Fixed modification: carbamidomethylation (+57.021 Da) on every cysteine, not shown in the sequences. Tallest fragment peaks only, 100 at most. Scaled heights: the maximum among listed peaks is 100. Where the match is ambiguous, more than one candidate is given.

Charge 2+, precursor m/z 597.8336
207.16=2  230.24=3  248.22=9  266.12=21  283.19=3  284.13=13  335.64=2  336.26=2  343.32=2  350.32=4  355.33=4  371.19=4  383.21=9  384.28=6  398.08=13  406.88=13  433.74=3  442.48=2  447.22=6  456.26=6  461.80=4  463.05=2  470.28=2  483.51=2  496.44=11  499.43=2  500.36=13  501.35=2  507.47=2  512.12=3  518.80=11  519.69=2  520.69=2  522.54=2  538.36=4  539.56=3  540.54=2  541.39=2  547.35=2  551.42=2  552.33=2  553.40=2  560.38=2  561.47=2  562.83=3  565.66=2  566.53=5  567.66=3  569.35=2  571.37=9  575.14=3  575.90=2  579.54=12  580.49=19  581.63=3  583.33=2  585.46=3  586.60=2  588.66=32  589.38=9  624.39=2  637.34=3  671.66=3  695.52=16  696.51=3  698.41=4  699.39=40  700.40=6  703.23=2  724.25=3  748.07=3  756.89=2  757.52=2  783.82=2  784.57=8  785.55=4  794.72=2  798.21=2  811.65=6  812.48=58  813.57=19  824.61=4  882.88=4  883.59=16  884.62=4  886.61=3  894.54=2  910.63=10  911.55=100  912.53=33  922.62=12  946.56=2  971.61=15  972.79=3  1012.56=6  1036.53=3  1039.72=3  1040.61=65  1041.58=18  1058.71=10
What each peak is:
  207.16 b_2-NH3+
  266.12 y_2-H2O+
  284.13 y_2+
  371.19 b_3+
  383.21 y_3+
  406.88 b_7++
  496.44 y_4+
  500.36 b_4+
  501.35 b_4+ M+1
  571.37 b_5+
  588.66 parent-H2O++
  695.52 y_6+
  696.51 y_6+ M+1
  699.39 b_6+
  700.40 b_6+ M+1
  812.48 b_7+
  813.57 b_7+ M+1
  824.61 y_7+
  883.59 a_8+
  894.54 b_8-NH3+
  911.55 b_8+
  912.53 b_8+ M+1
  971.61 y_8+
  972.79 y_8+ M+1
  1012.56 a_9+
  1040.61 b_9+
  1041.58 b_9+ M+1
Likeliest peptide: GR[+10.0083]FEAQLVEK[+8.0142], 99%
Formula: C40[13C]12H85N9[15N]6O16 | Monoisotopic mass: 1193.6523 Da | Mass error: +0.3 ppm | Intensity explained: 65% | Bonds covered: 8 of 9 | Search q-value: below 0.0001

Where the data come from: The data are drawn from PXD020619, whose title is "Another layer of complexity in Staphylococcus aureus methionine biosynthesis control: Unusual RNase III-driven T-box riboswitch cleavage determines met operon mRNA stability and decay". The sample is from Staphylococcus aureus subsp. aureus str. Newman. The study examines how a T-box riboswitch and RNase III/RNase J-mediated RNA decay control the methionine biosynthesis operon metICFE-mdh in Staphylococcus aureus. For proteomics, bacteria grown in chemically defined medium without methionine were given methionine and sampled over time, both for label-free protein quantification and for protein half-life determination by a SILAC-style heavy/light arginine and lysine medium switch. Digestion enzyme: trypsin. Fragmented using CID. Fragments were measured at unit resolution, so match them within 0.5 m/z.